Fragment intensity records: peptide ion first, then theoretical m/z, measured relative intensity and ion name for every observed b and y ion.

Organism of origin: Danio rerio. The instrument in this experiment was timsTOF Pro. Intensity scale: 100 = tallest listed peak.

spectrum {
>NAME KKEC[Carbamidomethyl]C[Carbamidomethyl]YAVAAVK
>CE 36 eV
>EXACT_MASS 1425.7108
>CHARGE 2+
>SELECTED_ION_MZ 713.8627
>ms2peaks
246.181 [100] (y2+)
257.197 [15] (b2+)
317.218 [90] (y3+)
386.240 [52] (b3+)
388.255 [44] (y4+)
487.324 [52] (y5+)
558.361 [68] (y6+)
721.424 [16] (y7+)
869.364 [34] (b6+)
881.455 [55] (y8+)
1039.470 [85] (b8+)
1041.486 [42] (y9+)
1110.507 [15] (b9+)
1170.528 [15] (y10+)
}

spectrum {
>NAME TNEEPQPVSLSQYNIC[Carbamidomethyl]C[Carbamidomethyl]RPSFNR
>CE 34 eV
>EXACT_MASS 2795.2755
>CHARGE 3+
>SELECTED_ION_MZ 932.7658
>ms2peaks
216.098 [43] (b2+)
345.140 [100] (b3+)
474.183 [45] (b4+)
548.742 [84] (y8++)
620.315 [17] (y5+)
699.294 [23] (b6+)
936.447 [40] (y7+)
951.441 [28] (y15++)
1049.501 [22] (y17++)
1162.057 [29] (y19++)
}

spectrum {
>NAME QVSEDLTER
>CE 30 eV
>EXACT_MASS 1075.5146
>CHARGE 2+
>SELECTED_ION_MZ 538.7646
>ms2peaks
304.162 [48] (y2+)
315.166 [6] (b3+)
405.209 [29] (y3+)
518.293 [100] (y4+)
559.236 [13] (b5+)
633.320 [31] (y5+)
762.363 [17] (y6+)
849.395 [67] (y7+)
948.463 [21] (y8+)
}

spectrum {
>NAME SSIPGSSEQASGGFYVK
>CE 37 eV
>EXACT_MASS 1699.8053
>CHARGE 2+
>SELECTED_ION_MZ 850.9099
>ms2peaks
246.181 [68] (y2+)
288.155 [46] (b3+)
385.208 [68] (b4+)
409.245 [16] (y3+)
529.262 [36] (b6+)
556.313 [89] (y4+)
613.334 [61] (y5+)
616.294 [79] (b7+)
670.356 [41] (y6+)
745.336 [100] (b8+)
757.388 [86] (y7+)
828.425 [54] (y8+)
956.484 [95] (y9+)
1031.464 [43] (b11+)
1085.526 [38] (y10+)
1172.558 [32] (y11+)
1316.612 [25] (y13+)
1413.664 [39] (y14+)
}

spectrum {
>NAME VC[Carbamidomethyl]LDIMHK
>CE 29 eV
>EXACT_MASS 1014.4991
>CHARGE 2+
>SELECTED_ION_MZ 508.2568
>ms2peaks
260.106 [49] (b2+)
284.172 [45] (y2+)
373.190 [73] (b3+)
415.212 [100] (y3+)
488.217 [34] (b4+)
528.296 [49] (y4+)
643.323 [66] (y5+)
732.342 [30] (b6+)
756.407 [92] (y6+)
916.438 [68] (y7+)
}

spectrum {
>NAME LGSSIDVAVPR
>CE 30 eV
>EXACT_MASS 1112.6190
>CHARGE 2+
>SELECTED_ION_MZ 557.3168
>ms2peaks
258.145 [20] (b3+)
272.172 [20] (y2+)
345.177 [18] (b4+)
371.240 [100] (y3+)
442.277 [20] (y4+)
541.346 [46] (y5+)
573.288 [61] (b6+)
656.373 [56] (y6+)
769.457 [50] (y7+)
856.489 [38] (y8+)
943.521 [29] (y9+)
1000.542 [75] (y10+)
}

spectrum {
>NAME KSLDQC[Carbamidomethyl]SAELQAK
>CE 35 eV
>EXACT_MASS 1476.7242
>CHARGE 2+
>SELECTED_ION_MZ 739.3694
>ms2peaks
218.150 [75] (y2+)
329.218 [23] (b3+)
346.208 [100] (y3+)
444.245 [98] (b4+)
459.293 [67] (y4+)
572.304 [55] (b5+)
588.335 [30] (y5+)
659.372 [67] (y6+)
732.334 [39] (b6+)
746.404 [73] (y7+)
819.367 [36] (b7+)
890.404 [9] (b8+)
906.435 [24] (y8+)
1019.446 [68] (b9+)
1034.494 [56] (y9+)
1132.530 [35] (b10+)
1149.521 [48] (y10+)
1260.589 [28] (b11+)
1262.604 [27] (y11+)
1349.637 [19] (y12+)
}

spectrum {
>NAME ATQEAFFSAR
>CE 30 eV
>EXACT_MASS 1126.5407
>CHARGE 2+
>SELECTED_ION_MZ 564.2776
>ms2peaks
246.156 [14] (y2+)
301.151 [19] (b3+)
333.188 [57] (y3+)
430.193 [54] (b4+)
480.257 [100] (y4+)
501.230 [16] (b5+)
627.325 [59] (y5+)
648.299 [14] (b6+)
698.362 [53] (y6+)
795.367 [4] (b7+)
827.405 [66] (y7+)
955.463 [26] (y8+)
1056.511 [3] (y9+)
}

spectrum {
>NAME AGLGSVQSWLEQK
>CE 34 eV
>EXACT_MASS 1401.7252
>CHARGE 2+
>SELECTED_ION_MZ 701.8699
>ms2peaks
275.171 [44] (y2+)
299.171 [53] (b4+)
386.203 [58] (b5+)
404.214 [100] (y3+)
485.272 [11] (b6+)
517.298 [51] (y4+)
700.362 [11] (b8+)
703.377 [44] (y5+)
790.409 [30] (y6+)
918.468 [47] (y7+)
1017.536 [32] (y8+)
1161.590 [23] (y10+)
}

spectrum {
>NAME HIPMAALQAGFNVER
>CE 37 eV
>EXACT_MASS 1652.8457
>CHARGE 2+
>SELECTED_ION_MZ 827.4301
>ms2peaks
251.150 [100] (b2+)
304.162 [6] (y2+)
348.203 [4] (b3+)
403.230 [4] (y3+)
479.243 [9] (b4+)
517.273 [5] (y4+)
550.281 [6] (b5+)
621.318 [7] (b6+)
664.341 [5] (y5+)
721.363 [18] (y6+)
734.402 [9] (b7+)
792.400 [8] (y7+)
862.460 [4] (b8+)
920.458 [3] (y8+)
933.497 [8] (b9+)
990.519 [1] (b10+)
1033.542 [2] (y9+)
1104.580 [5] (y10+)
1137.587 [1] (b11+)
1175.617 [3] (y11+)
1251.630 [2] (b12+)
1306.657 [1] (y12+)
1403.710 [4] (y13+)
}